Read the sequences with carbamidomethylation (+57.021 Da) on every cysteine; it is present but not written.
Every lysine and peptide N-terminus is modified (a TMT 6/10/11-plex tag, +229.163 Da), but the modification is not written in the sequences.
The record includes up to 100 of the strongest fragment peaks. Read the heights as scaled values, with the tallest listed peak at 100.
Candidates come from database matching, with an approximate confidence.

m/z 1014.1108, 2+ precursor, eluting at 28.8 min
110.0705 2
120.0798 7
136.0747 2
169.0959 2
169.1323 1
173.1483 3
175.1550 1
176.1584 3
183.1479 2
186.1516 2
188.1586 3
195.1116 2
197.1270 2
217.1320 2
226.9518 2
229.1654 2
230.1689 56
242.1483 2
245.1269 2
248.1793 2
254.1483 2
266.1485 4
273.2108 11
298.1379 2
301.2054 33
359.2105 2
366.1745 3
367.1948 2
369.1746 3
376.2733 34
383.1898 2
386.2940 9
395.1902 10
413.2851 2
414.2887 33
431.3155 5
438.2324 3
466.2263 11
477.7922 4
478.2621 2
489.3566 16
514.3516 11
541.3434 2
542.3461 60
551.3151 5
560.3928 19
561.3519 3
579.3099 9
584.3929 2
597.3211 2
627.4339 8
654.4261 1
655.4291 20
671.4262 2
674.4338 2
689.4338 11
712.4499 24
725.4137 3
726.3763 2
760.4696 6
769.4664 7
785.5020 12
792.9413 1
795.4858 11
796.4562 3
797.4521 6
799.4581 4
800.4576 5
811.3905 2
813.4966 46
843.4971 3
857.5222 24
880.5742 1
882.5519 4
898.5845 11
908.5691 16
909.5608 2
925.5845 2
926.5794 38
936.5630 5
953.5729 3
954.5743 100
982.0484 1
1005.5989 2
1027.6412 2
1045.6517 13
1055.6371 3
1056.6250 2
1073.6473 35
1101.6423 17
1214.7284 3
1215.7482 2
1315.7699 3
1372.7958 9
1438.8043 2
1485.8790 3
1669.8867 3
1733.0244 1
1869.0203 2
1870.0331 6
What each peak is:
954.57 y7
542.35 b3
230.17 intact tag
813.50 b6
926.58 b7
1073.65 b8
376.27 y1
414.29 b2
301.21 b1
857.52 y6
712.45 b5
655.43 b4
560.39 y3
1101.64 y8
489.36 y2
908.57 b7-H2O
1045.65 a8
785.50 a6
273.21 a1
898.58 a7
514.35 a3
795.49 b6-H2O
689.43 y4
466.23 int. PPAEA
395.19 int. PPAE
386.29 a2
1372.80 y11
579.31 int. PPAEAL
627.43 a4
120.08 imm. F
760.47 y5
936.56 y7-H2O
266.15 int. PPA
477.79 y7^2+
1315.77 y10
369.17 int. PAEA
1055.64 b8-H2O
1214.73 y9
1485.88 y12
242.15 int. LQ
909.56 b7-NH3
195.11 int. PP
298.14 int. PAE
1005.60 precursor-NH3^2+
1056.63 b8-NH3
169.10 int. PA
245.13 int. FP
217.13 int. FP-CO
671.43 y4-H2O
Candidate: ALQLGTLFPPAEALK
Confidence: 0.99
Alternative assignments: none
Mods: only the fixed ones | Calculated monoisotopic mass: 2026.2232 Da | Share of listed intensity explained: 85% | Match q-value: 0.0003 | Observed mass: 2026.207 Da | Stretches of unproven order: none

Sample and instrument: The proteins had been digested by trypsin. Fragmentation | HCD.